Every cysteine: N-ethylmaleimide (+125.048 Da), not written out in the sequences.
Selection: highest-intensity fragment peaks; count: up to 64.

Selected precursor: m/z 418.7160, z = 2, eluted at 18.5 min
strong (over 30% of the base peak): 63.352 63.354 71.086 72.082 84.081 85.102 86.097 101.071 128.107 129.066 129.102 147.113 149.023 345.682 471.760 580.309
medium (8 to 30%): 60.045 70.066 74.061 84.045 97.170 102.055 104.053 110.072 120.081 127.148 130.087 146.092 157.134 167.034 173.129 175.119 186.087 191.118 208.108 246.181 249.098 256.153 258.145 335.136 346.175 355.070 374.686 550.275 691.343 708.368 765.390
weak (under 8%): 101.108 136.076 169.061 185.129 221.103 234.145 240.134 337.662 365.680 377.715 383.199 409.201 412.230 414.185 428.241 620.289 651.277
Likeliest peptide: AGQGNYVK
Reliability: 0.99
Modified residues: none | Formula: C36H57N11O12 | Theoretical neutral mass: 835.4188 Da | Mass error: -1.6 ppm | Explained intensity: 40% | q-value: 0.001 | Residues whose order the peaks leave open: G4-Y6
Peaks accounted for:
72.082 Imm-V
84.045 Imm-Q-NH3
84.081 Imm-K-NH3
101.071 a2
101.108 Imm-K
129.066 b2
129.102 y1-H2O
130.087 y1-NH3
136.076 Imm-Y
147.113 y1
246.181 y2
335.136 internal GNY
346.175 y6-NH3(2+)
374.686 y7-NH3(2+)
383.199 y7(2+)
580.309 y5
691.343 y6-NH3
708.368 y6
765.390 y7

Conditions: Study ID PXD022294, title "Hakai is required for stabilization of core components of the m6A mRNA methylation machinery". organism=Drosophila melanogaster. Recorded for this sample: strain: S2R+; material: cells; genotype: control knockdown (lacZ dsRNA). The digestion used trypsin. Instrument used: Q Exactive Plus. Fragmentation used: HCD.